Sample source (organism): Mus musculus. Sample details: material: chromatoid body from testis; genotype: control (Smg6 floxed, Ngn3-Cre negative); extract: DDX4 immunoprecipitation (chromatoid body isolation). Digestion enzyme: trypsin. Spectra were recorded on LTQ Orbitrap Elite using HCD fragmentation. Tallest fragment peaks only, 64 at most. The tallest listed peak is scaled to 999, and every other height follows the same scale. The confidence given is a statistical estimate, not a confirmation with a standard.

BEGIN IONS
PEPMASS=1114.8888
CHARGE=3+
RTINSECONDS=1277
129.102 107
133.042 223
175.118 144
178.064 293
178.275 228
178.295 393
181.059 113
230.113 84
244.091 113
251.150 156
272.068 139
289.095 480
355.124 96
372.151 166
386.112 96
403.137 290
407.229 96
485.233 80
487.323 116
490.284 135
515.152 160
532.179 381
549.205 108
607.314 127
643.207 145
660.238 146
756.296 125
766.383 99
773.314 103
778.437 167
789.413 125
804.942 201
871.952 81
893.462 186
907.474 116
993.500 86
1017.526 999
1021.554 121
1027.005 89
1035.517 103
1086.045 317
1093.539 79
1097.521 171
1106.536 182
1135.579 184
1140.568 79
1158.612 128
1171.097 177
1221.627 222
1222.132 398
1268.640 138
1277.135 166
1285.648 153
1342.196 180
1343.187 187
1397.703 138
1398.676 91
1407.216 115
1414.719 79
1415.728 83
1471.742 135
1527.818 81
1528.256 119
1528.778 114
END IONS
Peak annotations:
m/z 487.323: y4
m/z 778.437: y6
m/z 893.462: y7
m/z 1021.554: y8
m/z 1158.612: y9
m/z 1414.719: y11
m/z 1527.818: y12
m/z 871.952: y14++
m/z 907.474: y15++
m/z 1035.517: y17++
m/z 1086.045: y18++
m/z 1135.579: y19++
m/z 1171.097: y20++
m/z 1221.627: y21++
m/z 1285.648: y22++
m/z 1342.196: y23++
m/z 289.095: b2
m/z 403.137: b3
m/z 532.179: b4
m/z 660.238: b5
m/z 773.314: b6
m/z 129.102: y1-H2O
m/z 1268.640: y10-H2O
m/z 1397.703: y11-NH3
m/z 1027.005: y17-NH3++
m/z 1277.135: y22-NH3++
m/z 272.068: b2-NH3
m/z 386.112: b3-NH3
m/z 515.152: b4-NH3
m/z 643.207: b5-NH3
m/z 756.296: b6-NH3
m/z 133.042: a1
m/z 230.113: int. QT
m/z 244.091: int. NE
m/z 485.233: int. NEQL
m/z 1222.132: y21++ M+1
m/z 1415.728: y11 M+1
Putative peptide: C[Carbamidomethyl]QNEQLQTAVTQQASQIQQHKDQYNLLK
P(correct): 0.99
Elemental formula: C140H228N44O49S | Monoisotopic mass: 3341.6423 Da | Mass error: +0.7 ppm | Backbone bonds with an ion: 19 of 27 | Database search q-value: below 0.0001 | Protein: General vesicular transport factor p115 (Uso1, Q9Z1Z0) | Position in protein: 678-705 | Taxon: Mus musculus | Measured neutral mass: 3341.645 Da